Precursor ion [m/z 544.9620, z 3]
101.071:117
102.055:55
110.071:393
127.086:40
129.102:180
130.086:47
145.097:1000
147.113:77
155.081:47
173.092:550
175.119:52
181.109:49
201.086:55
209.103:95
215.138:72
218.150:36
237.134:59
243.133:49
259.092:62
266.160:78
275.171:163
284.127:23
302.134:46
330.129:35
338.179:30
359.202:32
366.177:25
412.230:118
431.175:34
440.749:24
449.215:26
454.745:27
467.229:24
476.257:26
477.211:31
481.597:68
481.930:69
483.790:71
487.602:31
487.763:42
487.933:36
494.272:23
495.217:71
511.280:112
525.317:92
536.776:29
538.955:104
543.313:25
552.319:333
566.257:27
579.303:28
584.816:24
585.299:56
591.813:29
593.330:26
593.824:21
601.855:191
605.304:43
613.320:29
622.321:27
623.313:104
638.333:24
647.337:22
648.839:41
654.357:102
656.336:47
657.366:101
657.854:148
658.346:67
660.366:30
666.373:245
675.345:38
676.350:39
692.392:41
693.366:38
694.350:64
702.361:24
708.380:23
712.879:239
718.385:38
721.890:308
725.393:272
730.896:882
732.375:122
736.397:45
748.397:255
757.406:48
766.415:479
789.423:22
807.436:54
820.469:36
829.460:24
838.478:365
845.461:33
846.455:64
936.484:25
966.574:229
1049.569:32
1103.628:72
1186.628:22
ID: TAEEVHKLAELHGAK
Confidence: very strong, 99%
Other candidates: none in contention
Modifications: none
Molecular formula: C71H117N21O23
Calculated monoisotopic mass: 1631.8631 Da
Cleavages seen: 14 of 14
Protein match: Phospho-N-acetylmuramoyl-pentapeptide-transferase (mraY, B2UPL5)
Species: Akkermansia muciniphila
What each peak is: y1 147.113; y2 218.150; y3 275.171; y4 412.230; y5 525.317; y6 654.357; y7 725.393; y8 838.478; y9 966.574; y9++ 483.790; y10 1103.628; y10++ 552.319; y11++ 601.855; y12++ 666.373; y13++ 730.896; y13+++ 487.602; y14++ 766.415; y14+++ 511.280; b2 173.092; b3 302.134; b4 431.175; b8++ 454.745; y1-H2O 129.102; y1-NH3 130.086; y8-H2O 820.469; y10-H2O++ 543.313; y12-H2O++ 657.366; y13-H2O++ 721.890; y14-H2O++ 757.406; b2-H2O 155.081; b3-H2O 284.127; a2 145.097; parent-H2O+++ 538.955; int AE 201.086; int EL-CO 215.138; int VH 237.134; int EL 243.133; int EE 259.092; int HK 266.160; int AEE 330.129; int EVH 366.177; int EVHK 494.272; int EEVH 495.217; immonium E 102.055; immonium H 110.071; y13+++ 13C 487.933

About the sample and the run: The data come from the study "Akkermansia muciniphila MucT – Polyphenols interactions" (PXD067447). The specimen is from Akkermansia muciniphila ATCC BAA-835. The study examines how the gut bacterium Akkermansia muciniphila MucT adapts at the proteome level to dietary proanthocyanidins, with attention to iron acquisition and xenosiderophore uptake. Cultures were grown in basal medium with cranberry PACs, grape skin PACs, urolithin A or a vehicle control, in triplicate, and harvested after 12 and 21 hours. Sample details: strain: MucT (ATCC BAA-835); material: cells; medium: basal medium; treatment: vehicle control; time: 21 h. Digestion of the proteins employed trypsin. MS instrument: Orbitrap Exploris 480 | fragmentation: HCD.